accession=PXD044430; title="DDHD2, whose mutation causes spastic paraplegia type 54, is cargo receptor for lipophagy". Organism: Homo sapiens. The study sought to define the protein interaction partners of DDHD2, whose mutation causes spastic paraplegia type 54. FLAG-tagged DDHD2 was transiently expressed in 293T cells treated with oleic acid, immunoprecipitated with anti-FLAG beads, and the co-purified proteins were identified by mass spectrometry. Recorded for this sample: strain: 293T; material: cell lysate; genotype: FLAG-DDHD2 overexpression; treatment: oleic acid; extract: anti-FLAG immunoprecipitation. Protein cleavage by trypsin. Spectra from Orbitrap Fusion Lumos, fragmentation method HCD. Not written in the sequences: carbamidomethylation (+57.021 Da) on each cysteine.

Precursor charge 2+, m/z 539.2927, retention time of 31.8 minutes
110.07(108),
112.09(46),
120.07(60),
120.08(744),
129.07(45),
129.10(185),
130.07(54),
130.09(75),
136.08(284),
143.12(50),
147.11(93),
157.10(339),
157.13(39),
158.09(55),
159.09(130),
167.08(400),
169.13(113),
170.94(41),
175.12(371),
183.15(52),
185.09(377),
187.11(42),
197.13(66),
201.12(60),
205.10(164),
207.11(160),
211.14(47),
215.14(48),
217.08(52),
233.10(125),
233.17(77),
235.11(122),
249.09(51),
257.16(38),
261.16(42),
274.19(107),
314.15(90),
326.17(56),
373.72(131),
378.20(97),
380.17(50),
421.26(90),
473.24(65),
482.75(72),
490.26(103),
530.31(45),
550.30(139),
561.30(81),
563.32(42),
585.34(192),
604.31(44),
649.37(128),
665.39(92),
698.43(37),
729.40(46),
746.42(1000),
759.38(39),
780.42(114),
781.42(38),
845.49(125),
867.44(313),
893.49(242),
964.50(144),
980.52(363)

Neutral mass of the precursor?
Result 1076.571 Da; calc: (m/z − 1.00728) × 2.

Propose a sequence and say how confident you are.
PSFPVEFVR [very high, 99%]

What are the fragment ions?
746.42 (y6), 120.08 (immonium F), 167.08 (b2-H2O), 185.09 (b2), 175.12 (y1), 980.52 (y8), 157.10 (a2), 893.49 (y7), 207.11 (internal SF-CO), 550.30 (y4), 373.72 (y6++), 649.37 (y5), 235.11 (internal SF), 169.13 (internal PV-CO), 274.19 (y2), 314.15 (b3-H2O), 421.26 (y3), 197.13 (internal PV), 473.24 (internal FPVE), 326.17 (internal PVE), 158.09 (y1-NH3), 112.09 (immonium R-NH3), 729.40 (y6-NH3), 257.16 (y2-NH3)